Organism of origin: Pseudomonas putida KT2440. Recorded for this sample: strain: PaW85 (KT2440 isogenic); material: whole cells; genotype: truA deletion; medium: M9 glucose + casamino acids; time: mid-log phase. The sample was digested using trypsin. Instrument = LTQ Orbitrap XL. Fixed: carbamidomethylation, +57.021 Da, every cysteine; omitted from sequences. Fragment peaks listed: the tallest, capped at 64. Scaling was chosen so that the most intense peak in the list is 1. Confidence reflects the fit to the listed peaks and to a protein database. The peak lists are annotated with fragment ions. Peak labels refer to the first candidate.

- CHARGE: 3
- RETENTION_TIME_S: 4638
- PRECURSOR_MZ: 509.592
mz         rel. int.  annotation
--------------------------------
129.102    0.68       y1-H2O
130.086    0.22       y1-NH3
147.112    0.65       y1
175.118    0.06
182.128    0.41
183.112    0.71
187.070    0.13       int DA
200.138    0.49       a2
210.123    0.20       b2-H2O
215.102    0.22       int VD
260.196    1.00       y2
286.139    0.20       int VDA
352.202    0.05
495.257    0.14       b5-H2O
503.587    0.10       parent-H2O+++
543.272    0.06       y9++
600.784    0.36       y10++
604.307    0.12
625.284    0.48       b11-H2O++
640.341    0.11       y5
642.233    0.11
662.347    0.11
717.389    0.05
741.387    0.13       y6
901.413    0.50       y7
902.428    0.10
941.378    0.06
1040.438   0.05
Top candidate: QVVDAICTHQDIK
Chance of being right: 0.99
Chemical formula: C64H107N19O22S; Calculated mass: 1525.7559 Da; Intensity explained: 75%; Bond coverage: 7 of 12